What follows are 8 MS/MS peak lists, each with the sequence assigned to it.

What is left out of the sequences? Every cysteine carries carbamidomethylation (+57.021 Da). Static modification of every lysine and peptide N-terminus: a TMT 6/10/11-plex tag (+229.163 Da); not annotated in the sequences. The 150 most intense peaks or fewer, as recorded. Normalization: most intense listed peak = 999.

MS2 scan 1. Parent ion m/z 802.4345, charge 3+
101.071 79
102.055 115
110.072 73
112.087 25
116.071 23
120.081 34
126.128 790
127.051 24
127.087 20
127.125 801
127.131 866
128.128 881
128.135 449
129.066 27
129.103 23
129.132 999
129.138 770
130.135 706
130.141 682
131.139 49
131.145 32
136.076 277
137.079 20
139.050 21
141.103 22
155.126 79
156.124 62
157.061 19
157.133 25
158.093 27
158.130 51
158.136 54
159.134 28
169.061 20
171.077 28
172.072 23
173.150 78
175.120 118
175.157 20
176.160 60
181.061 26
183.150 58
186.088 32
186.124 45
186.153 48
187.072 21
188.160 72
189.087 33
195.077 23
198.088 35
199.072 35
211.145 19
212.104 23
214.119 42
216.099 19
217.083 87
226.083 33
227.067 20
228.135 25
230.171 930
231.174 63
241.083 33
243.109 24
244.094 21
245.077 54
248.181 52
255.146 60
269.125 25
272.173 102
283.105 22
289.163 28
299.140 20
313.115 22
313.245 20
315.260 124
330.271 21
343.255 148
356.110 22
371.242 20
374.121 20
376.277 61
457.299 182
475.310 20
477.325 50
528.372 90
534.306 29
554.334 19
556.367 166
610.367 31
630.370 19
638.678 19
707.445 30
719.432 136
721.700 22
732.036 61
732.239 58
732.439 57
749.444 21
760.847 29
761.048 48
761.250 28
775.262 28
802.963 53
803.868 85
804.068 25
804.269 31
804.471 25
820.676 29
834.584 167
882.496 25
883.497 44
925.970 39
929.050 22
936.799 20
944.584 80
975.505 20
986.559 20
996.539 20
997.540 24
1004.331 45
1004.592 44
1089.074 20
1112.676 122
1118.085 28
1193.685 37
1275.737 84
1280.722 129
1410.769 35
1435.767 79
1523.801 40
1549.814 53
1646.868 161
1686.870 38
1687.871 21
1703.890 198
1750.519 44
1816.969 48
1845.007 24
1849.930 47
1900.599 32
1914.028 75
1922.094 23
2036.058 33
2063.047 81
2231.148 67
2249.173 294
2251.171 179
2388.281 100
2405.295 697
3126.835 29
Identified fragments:
- 175.120: y1
- 272.173: y2
- 371.242: y3
- 186.124: y3²⁺
- 534.306: y4
- 1193.685: y8
- 1280.722: y9
- 1523.801: y11
- 1686.870: y12
- 1849.930: y13
- 2063.047: y15
- 343.255: b1
- 457.299: b2
- 556.367: b3
- 719.432: b4
- 882.496: b5
- 996.539: b6
- 158.093: y1-NH3
- 255.146: y2-NH3
- 315.260: a1
- 528.372: a3
- 2405.295: p
- 101.071: Imm-Q
- 102.055: Imm-E
- 112.087: Imm-R-NH3
- 136.076: Imm-Y
- 230.171: intact tag
- 126.128: reporter ion
- 127.125: reporter ion
- 127.131: reporter ion
- 128.128: reporter ion
- 128.135: reporter ion
- 129.132: reporter ion
- 129.138: reporter ion
- 130.135: reporter ion
- 130.141: reporter ion
- 131.139: reporter ion
- 131.145: reporter ion
- 137.079: Imm-Y M+1
- 231.174: intact tag M+1
- 997.540: b6 M+1
- 1687.871: y12 M+1
Candidate sequences:
* INVYYNESSSQKYVPR (confidence 0.99)
Mods: only the fixed ones | Precursor error: +1.0 ppm | Bonds covered: 12 of 15 | Protein's organism: Homo sapiens

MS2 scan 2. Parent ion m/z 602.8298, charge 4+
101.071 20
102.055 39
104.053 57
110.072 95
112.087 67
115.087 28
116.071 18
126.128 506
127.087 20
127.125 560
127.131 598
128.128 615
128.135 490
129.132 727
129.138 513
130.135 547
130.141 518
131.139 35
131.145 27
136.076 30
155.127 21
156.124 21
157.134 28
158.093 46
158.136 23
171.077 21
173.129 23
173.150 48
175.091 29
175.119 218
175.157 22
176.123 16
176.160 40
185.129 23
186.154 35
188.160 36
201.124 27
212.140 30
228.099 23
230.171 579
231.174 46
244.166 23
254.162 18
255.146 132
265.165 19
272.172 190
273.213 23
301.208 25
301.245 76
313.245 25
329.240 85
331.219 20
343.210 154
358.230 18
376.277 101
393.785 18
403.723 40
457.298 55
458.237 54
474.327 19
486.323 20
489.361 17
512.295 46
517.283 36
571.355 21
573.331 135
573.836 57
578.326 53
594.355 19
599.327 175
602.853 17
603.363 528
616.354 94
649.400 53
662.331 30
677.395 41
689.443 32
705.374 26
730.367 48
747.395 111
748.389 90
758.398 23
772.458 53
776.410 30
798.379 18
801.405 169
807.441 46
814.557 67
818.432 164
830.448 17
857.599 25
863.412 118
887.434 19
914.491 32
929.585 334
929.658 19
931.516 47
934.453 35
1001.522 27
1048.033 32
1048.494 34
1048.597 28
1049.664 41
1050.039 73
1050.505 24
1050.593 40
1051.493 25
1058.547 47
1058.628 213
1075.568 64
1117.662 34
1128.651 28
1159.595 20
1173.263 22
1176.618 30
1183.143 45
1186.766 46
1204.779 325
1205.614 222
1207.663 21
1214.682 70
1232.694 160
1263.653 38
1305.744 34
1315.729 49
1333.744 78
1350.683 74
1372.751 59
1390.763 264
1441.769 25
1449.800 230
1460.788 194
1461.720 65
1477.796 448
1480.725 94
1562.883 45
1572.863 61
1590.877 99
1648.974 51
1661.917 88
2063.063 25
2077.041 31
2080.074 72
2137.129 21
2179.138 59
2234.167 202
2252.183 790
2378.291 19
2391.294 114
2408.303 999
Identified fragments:
- 175.119: y1
- 272.172: y2
- 265.165: y4²⁺
- 616.354: y5
- 747.395: y6
- 818.432: y7
- 931.516: y8
- 1075.568: y10
- 1176.618: y11
- 1263.653: y12
- 1350.683: y13
- 2080.074: y17
- 329.240: b1
- 457.298: b2
- 814.557: b3
- 929.585: b4
- 1058.628: b5
- 573.331: b6²⁺
- 1232.694: b7
- 1333.744: b8
- 1390.763: b9
- 1477.796: b10
- 1590.877: b11
- 1661.917: b12
- 2137.129: b16
- 158.093: y1-NH3
- 254.162: y2-H2O
- 255.146: y2-NH3
- 512.295: y4-NH3
- 599.327: y5-NH3
- 730.367: y6-NH3
- 801.405: y7-NH3
- 914.491: y8-NH3
- 1001.522: y9-NH3
- 1058.547: y10-NH3
- 1159.595: y11-NH3
- 1461.720: y14-H2O
- 1214.682: b7-H2O
- 1315.729: b8-H2O
- 1372.751: b9-H2O
- 1572.863: b11-H2O
- 301.245: a1
- 1305.744: a8
- 1449.800: a10
- 1562.883: a11
- 2408.303: p
- 157.134: int LA-CO
- 173.129: int SL-CO
- 185.129: int LA
- 201.124: int SL
- 486.323: int QK
- 101.071: Imm-Q
- 102.055: Imm-E
- 104.053: Imm-M
- 112.087: Imm-R-NH3
- 230.171: intact tag
- 126.128: reporter ion
- 127.125: reporter ion
- 127.131: reporter ion
- 128.128: reporter ion
- 128.135: reporter ion
- 129.132: reporter ion
- 129.138: reporter ion
- 130.135: reporter ion
- 130.141: reporter ion
- 131.139: reporter ion
- 131.145: reporter ion
- 176.123: y1 M+1
- 231.174: intact tag M+1
- 573.836: b6²⁺ M+1
Candidate sequences:
* VQKDESSTGSLAMSTRPR (confidence 0.99)
Mods: only the fixed ones | Precursor error: +0.2 ppm | Bonds covered: 16 of 17 | Protein's organism: Homo sapiens

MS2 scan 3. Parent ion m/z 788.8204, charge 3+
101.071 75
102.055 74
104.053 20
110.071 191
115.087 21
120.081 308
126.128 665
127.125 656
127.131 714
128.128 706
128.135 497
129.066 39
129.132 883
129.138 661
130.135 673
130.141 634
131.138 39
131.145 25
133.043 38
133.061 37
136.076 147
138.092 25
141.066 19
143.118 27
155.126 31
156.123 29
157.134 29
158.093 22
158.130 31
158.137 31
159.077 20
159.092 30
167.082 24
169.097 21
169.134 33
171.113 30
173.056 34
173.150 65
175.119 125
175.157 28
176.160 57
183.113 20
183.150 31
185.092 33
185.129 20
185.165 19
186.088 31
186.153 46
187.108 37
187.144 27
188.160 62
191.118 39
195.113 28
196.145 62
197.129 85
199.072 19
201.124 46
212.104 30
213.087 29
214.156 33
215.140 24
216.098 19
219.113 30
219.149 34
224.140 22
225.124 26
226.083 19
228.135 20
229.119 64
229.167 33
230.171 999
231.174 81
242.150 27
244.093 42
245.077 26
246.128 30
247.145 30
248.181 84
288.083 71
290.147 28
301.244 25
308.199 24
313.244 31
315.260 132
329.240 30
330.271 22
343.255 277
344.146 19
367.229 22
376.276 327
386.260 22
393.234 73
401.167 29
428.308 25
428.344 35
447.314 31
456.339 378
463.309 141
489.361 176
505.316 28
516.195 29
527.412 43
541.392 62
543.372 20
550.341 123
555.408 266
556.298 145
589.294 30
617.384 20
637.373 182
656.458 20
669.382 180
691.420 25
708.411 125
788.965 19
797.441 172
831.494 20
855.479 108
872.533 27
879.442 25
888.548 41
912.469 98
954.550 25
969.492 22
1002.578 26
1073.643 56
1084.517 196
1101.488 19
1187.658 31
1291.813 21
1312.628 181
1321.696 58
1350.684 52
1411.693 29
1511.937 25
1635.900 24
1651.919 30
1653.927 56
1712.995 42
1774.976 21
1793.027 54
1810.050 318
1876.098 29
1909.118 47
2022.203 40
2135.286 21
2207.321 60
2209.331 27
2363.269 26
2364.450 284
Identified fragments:
- 376.276: y1
- 489.361: y2
- 691.420: y4
- 1073.643: y8
- 1712.995: y13
- 1810.050: y14
- 1909.118: y15
- 2022.203: y16
- 343.255: b1
- 456.339: b2
- 555.408: b3
- 1291.813: b9
- 1876.098: b15
- 872.533: y6-NH3
- 1793.027: y14-NH3
- 315.260: a1
- 428.344: a2
- 527.412: a3
- 2364.450: p
- 308.199: int PPL
- 133.043: Imm-C(cam)
- 230.171: intact tag
- 126.128: reporter ion
- 127.125: reporter ion
- 127.131: reporter ion
- 128.128: reporter ion
- 128.135: reporter ion
- 129.132: reporter ion
- 129.138: reporter ion
- 130.135: reporter ion
- 130.141: reporter ion
- 131.138: reporter ion
- 131.145: reporter ion
- 231.174: intact tag M+1
Candidate sequences:
* LLVPPLCIRPSVVSDLK (confidence 0.90)
Mods: only the fixed ones | Precursor error: +0.6 ppm | Bonds covered: 8 of 16 | Protein's organism: Homo sapiens

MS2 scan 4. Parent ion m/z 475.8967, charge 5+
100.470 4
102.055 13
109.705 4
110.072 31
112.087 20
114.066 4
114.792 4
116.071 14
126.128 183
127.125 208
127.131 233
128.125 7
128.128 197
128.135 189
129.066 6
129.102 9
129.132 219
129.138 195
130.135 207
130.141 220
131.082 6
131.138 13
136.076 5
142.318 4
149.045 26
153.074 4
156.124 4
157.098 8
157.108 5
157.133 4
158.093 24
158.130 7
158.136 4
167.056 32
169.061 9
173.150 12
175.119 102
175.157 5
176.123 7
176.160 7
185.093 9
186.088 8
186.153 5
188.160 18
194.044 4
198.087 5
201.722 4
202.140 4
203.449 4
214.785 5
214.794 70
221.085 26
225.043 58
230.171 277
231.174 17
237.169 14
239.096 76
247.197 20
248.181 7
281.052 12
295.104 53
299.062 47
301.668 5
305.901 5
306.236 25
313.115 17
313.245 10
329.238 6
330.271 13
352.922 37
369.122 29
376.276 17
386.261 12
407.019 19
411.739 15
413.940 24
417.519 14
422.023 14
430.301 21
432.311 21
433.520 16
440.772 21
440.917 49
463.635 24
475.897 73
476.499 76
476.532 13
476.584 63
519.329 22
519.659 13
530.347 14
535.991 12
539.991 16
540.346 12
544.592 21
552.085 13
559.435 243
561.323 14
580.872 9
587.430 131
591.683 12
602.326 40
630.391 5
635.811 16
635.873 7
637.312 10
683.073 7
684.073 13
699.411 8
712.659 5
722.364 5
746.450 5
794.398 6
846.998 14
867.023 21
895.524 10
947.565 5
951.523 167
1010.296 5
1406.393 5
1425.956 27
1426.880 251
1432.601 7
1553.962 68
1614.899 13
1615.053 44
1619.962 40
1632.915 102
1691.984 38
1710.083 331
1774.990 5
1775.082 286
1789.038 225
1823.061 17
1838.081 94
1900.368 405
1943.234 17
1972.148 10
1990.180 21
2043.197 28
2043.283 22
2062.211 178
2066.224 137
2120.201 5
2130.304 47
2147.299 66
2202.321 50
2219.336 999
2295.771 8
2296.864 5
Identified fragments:
- 175.119: y1
- 602.326: y6
- 301.668: y6²⁺
- 1691.984: y13
- 1789.038: y14
- 587.430: b1
- 386.261: b3²⁺
- 2043.283: b12
- 2130.304: b13
- 157.108: y1-H2O
- 158.093: y1-NH3
- 559.435: a1
- 475.897: p⁵⁺
- 112.087: Imm-R-NH3
- 230.171: intact tag
- 126.128: reporter ion
- 127.125: reporter ion
- 127.131: reporter ion
- 128.125: reporter ion
- 128.128: reporter ion
- 128.135: reporter ion
- 129.132: reporter ion
- 129.138: reporter ion
- 130.135: reporter ion
- 130.141: reporter ion
- 131.138: reporter ion
- 176.123: y1 M+1
- 231.174: intact tag M+1
Candidate sequences:
* KPSGGSSKKPATSAR (confidence 0.99)
Mods: only the fixed ones | Precursor error: +0.1 ppm | Bonds covered: 7 of 14 | Protein's organism: Homo sapiens

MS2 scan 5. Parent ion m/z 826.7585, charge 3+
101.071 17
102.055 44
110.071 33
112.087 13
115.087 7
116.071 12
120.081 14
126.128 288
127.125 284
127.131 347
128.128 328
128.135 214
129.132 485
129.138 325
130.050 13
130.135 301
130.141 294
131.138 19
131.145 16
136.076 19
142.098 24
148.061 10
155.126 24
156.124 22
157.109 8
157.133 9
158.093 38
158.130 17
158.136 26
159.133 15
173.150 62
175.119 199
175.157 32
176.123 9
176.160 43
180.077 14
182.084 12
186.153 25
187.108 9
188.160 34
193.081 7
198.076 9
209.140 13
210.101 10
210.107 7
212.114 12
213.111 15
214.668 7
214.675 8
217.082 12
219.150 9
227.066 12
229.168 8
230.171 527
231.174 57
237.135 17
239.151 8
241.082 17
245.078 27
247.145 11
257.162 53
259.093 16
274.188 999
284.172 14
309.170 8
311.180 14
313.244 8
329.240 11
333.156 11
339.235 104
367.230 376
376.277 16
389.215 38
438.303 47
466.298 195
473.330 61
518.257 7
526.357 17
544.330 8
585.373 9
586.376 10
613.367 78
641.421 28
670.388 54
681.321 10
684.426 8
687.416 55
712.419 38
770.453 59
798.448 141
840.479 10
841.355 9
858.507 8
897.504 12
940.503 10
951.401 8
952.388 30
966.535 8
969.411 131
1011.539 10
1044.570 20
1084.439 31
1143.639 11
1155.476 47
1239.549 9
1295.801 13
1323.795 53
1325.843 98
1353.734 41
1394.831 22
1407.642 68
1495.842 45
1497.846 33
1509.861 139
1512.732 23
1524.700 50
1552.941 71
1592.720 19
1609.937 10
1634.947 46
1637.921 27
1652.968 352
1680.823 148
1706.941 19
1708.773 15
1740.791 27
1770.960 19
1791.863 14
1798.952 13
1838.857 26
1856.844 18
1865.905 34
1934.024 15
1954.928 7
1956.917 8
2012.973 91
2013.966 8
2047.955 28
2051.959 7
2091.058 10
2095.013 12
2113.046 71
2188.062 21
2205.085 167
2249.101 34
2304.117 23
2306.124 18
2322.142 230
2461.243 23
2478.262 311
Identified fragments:
- 175.119: y1
- 274.188: y2
- 389.215: y3
- 518.257: y4
- 681.321: y5
- 841.355: y6
- 969.411: y7
- 1084.439: y8
- 1155.476: y9
- 1512.732: y10
- 1680.823: y12
- 1865.905: y14
- 2012.973: y15
- 367.230: b1
- 466.298: b2
- 613.367: b3
- 670.388: b4
- 798.448: b5
- 966.535: b7
- 1323.795: b8
- 1394.831: b9
- 1509.861: b10
- 1637.921: b11
- 2205.085: b15
- 157.109: y1-H2O
- 158.093: y1-NH3
- 257.162: y2-NH3
- 951.401: y7-H2O
- 952.388: y7-NH3
- 1791.863: y13-NH3
- 2095.013: y16-NH3
- 2188.062: b15-NH3
- 339.235: a1
- 438.303: a2
- 585.373: a3
- 770.453: a5
- 1295.801: a8
- 2478.262: p
- 217.082: int ED-CO
- 219.150: int VF-CO
- 227.066: int ED-H2O
- 245.078: int ED
- 247.145: int VF
- 333.156: int FGQ
- 526.357: int PAK
- 544.330: int KAD
- 712.419: int PAKAD
- 840.479: int PAKADQ
- 101.071: Imm-Q
- 102.055: Imm-E
- 110.071: Imm-H
- 112.087: Imm-R-NH3
- 120.081: Imm-F
- 136.076: Imm-Y
- 230.171: intact tag
- 126.128: reporter ion
- 127.125: reporter ion
- 127.131: reporter ion
- 128.128: reporter ion
- 128.135: reporter ion
- 129.132: reporter ion
- 129.138: reporter ion
- 130.135: reporter ion
- 130.141: reporter ion
- 131.138: reporter ion
- 131.145: reporter ion
- 176.123: y1 M+1
- 231.174: intact tag M+1
- 2013.966: y15 M+1
Candidate sequences:
* HVFGQPAKADQCYEDVR (confidence 0.99)
Mods: only the fixed ones | Precursor error: +0.4 ppm | Bonds covered: 15 of 16 | Protein's organism: Homo sapiens

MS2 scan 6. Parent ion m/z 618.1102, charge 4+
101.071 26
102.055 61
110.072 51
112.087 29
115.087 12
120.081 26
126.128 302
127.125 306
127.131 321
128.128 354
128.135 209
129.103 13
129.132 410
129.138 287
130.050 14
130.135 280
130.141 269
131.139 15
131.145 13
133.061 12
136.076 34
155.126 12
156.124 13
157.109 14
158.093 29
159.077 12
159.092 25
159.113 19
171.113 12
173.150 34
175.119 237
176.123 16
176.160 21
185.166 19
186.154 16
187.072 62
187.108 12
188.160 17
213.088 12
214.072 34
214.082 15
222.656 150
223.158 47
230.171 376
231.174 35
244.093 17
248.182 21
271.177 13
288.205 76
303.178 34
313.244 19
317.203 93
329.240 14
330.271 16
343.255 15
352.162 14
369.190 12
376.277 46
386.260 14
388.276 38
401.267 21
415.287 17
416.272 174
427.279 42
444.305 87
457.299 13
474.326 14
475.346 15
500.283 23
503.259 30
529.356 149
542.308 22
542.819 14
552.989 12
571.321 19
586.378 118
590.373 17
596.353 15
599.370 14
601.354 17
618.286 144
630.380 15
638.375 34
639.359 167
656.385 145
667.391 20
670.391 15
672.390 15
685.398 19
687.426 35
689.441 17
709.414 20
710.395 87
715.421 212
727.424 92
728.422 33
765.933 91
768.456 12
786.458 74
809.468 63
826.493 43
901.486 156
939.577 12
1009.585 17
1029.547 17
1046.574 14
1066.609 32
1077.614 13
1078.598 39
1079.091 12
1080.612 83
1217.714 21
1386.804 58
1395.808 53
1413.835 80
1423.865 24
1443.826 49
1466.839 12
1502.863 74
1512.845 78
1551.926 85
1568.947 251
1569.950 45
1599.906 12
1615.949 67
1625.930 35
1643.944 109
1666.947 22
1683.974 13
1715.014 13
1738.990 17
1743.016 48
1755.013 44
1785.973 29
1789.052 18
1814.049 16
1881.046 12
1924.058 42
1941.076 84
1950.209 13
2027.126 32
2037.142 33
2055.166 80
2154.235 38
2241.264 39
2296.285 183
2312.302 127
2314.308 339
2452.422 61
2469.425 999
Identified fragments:
- 175.119: y1
- 288.205: y2
- 444.305: y3
- 222.656: y3²⁺
- 656.385: y5
- 727.424: y6
- 826.493: y7
- 939.577: y8
- 1568.947: y12
- 1683.974: y13
- 1755.013: y14
- 1941.076: y16
- 685.398: y17³⁺
- 317.203: b1
- 416.272: b2
- 529.356: b3
- 586.378: b4
- 715.421: b5
- 786.458: b6
- 901.486: b7
- 1029.547: b8
- 1386.804: b9
- 1443.826: b10
- 765.933: b11²⁺
- 1643.944: b12
- 1743.016: b13
- 1814.049: b14
- 157.109: y1-H2O
- 158.093: y1-NH3
- 271.177: y2-NH3
- 427.279: y3-NH3
- 542.308: y4-NH3
- 638.375: y5-H2O
- 639.359: y5-NH3
- 709.414: y6-H2O
- 710.395: y6-NH3
- 809.468: y7-NH3
- 1009.585: y9-NH3
- 1066.609: y10-NH3
- 1423.865: y11-NH3
- 1551.926: y12-NH3
- 1666.947: y13-NH3
- 1924.058: y16-NH3
- 2037.142: y17-NH3
- 1512.845: b11-H2O
- 1625.930: b12-H2O
- 388.276: a2
- 687.426: a5
- 1615.949: a12
- 1715.014: a13
- 2469.425: p
- 159.077: int GE-CO
- 171.113: int LG
- 187.072: int GE
- 213.088: int PD
- 244.093: int DQ
- 369.190: int PDR
- 415.287: int KG
- 601.354: int DQK
- 630.380: int QKGS
- 672.390: int ADQK
- 101.071: Imm-Q
- 102.055: Imm-E
- 112.087: Imm-R-NH3
- 230.171: intact tag
- 126.128: reporter ion
- 127.125: reporter ion
- 127.131: reporter ion
- 128.128: reporter ion
- 128.135: reporter ion
- 129.132: reporter ion
- 129.138: reporter ion
- 130.135: reporter ion
- 130.141: reporter ion
- 131.139: reporter ion
- 131.145: reporter ion
- 176.123: y1 M+1
- 223.158: y3²⁺ M+1
- 231.174: intact tag M+1
- 728.422: y6 M+1
- 1569.950: y12 M+1
Candidate sequences:
* SVLGEADQKGSLVAPDRLR (confidence 0.99)
Mods: only the fixed ones | Precursor error: +0.0 ppm | Bonds covered: 17 of 18 | Protein's organism: Homo sapiens

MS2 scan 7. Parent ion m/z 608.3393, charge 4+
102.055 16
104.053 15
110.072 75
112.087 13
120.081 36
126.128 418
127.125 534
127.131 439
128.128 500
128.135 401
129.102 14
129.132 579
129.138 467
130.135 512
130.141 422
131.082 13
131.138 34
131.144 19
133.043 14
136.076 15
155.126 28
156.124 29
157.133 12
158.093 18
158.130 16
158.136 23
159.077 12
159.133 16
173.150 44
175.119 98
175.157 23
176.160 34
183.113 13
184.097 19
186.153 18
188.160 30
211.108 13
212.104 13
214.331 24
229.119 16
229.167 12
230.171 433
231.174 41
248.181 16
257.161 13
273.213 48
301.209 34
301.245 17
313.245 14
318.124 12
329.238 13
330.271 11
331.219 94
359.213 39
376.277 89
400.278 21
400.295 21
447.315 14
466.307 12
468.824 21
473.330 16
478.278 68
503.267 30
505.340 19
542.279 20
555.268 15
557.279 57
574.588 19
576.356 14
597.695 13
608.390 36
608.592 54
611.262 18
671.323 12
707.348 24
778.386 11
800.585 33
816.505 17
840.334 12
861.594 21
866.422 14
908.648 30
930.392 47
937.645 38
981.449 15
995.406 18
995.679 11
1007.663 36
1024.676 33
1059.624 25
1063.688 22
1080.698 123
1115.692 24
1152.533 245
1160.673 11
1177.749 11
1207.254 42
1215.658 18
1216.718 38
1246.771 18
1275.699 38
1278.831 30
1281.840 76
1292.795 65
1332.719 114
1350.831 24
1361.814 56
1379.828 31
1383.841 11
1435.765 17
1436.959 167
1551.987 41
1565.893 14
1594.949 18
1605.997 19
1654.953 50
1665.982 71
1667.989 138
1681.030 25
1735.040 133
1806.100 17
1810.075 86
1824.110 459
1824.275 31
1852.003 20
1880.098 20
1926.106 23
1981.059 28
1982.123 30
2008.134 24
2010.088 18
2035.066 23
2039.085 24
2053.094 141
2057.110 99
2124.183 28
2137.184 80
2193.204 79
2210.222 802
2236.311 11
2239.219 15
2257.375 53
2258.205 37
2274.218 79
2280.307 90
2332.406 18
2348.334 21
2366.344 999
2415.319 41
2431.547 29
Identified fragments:
- 376.277: y1
- 861.594: y3
- 1436.959: y6
- 1551.987: y7
- 1681.030: y8
- 1810.075: y9
- 359.213: b1
- 2008.134: y11-CH4SO
- 557.279: b3-CH4SO
- 930.392: b6-CH4SO
- 331.219: a1
- 102.055: Imm-E
- 104.053: Imm-M
- 120.081: Imm-F
- 230.171: intact tag
- 126.128: reporter ion
- 127.125: reporter ion
- 127.131: reporter ion
- 128.128: reporter ion
- 128.135: reporter ion
- 129.132: reporter ion
- 129.138: reporter ion
- 130.135: reporter ion
- 130.141: reporter ion
- 131.138: reporter ion
- 131.144: reporter ion
- 231.174: intact tag M+1
Candidate sequences:
* EM[Oxidation]DEEDKAFKQK (confidence 0.90)
Mods: oxidation on M2 | Precursor error: -0.1 ppm | Bonds covered: 7 of 11 | Protein's organism: Homo sapiens

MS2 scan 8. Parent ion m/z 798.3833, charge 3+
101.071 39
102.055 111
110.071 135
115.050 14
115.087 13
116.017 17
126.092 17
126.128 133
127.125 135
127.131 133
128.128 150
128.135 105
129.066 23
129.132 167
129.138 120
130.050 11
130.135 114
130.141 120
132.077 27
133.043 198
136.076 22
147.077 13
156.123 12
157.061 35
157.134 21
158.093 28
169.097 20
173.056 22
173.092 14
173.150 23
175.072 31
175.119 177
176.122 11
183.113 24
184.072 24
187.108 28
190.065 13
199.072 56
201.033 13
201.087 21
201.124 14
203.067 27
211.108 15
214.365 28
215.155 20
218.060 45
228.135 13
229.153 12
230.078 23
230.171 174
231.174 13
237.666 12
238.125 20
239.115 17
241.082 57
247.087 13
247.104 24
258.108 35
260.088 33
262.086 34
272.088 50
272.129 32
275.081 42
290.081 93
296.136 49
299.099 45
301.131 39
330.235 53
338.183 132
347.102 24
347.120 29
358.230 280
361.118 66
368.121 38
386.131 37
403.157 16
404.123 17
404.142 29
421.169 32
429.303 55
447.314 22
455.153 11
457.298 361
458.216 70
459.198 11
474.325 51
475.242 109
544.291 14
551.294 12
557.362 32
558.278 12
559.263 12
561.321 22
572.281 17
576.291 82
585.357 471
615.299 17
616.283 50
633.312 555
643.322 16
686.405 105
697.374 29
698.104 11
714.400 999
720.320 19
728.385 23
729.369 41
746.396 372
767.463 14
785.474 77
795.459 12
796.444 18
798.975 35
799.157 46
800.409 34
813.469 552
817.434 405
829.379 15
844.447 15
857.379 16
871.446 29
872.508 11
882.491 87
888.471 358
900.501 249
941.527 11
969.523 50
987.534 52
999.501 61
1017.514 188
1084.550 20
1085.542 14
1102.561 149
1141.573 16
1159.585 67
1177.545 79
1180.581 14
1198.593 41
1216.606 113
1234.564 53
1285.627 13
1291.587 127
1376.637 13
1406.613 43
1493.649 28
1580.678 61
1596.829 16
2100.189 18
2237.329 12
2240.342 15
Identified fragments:
- 175.119: y1
- 338.183: y2
- 475.242: y3
- 238.125: y3²⁺
- 576.291: y4
- 633.312: y5
- 746.396: y6
- 817.434: y7
- 888.471: y8
- 1017.514: y9
- 1177.545: y10
- 1234.564: y11
- 1291.587: y12
- 1406.613: y13
- 1493.649: y14
- 1580.678: y15
- 358.230: b1
- 457.298: b2
- 585.357: b3
- 714.400: b4
- 813.469: b5
- 900.501: b6
- 987.534: b7
- 1102.561: b8
- 1159.585: b9
- 1216.606: b10
- 1376.637: b11
- 158.093: y1-NH3
- 458.216: y3-NH3
- 558.278: y4-H2O
- 559.263: y4-NH3
- 615.299: y5-H2O
- 616.283: y5-NH3
- 728.385: y6-H2O
- 729.369: y6-NH3
- 800.409: y7-NH3
- 871.446: y8-NH3
- 999.501: y9-H2O
- 697.374: b4-NH3
- 795.459: b5-H2O
- 796.444: b5-NH3
- 882.491: b6-H2O
- 969.523: b7-H2O
- 1084.550: b8-H2O
- 1141.573: b9-H2O
- 1198.593: b10-H2O
- 330.235: a1
- 429.303: a2
- 557.362: a3
- 686.405: a4
- 785.474: a5
- 872.508: a6
- 115.050: int GG
- 147.077: int SS-CO
- 157.061: int SS-H2O
- 169.097: int VS-H2O
- 173.056: int DG
- 173.092: int EA-CO
- 175.072: int SS
- 187.108: int VS
- 190.065: int GC-CO
- 201.087: int EA
- 203.067: int SD
- 218.060: int GC
- 228.135: int VQ
- 230.078: int DGG
- 239.115: int TH
- 258.108: int QE
- 260.088: int SDG
- 262.086: int CE-CO
- 275.081: int GGC
- 290.081: int CE
- 296.136: int GTH
- 301.131: int HY
- 347.102: int GCE
- 347.120: int SSDG
- 361.118: int CEA
- 404.123: int GGCE
- 459.198: int GTHY
- 101.071: Imm-Q
- 102.055: Imm-E
- 110.071: Imm-H
- 133.043: Imm-C(cam)
- 136.076: Imm-Y
- 230.171: intact tag
- 126.128: reporter ion
- 127.125: reporter ion
- 127.131: reporter ion
- 128.128: reporter ion
- 128.135: reporter ion
- 129.132: reporter ion
- 129.138: reporter ion
- 130.135: reporter ion
- 130.141: reporter ion
- 176.122: y1 M+1
- 231.174: intact tag M+1
Candidate sequences:
* QVQEVSSDGGCEAALGTHYR (confidence 0.99)
Mods: only the fixed ones | Precursor error: +0.0 ppm | Bonds covered: 19 of 19 | Protein's organism: Homo sapiens

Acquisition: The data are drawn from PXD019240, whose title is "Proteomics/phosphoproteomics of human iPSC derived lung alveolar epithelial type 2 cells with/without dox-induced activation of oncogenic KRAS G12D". The sample originates from Homo sapiens. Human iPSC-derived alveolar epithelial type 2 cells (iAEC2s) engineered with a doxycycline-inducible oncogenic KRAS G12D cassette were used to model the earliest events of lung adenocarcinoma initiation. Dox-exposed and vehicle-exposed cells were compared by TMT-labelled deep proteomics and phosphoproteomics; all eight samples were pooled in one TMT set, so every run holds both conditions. Proteins were cut into peptides with trypsin. Mass spectrometer used: Q Exactive HF-X. Multiply charged fragments may be listed at their singly charged m/z, since the data were charge-deconvoluted.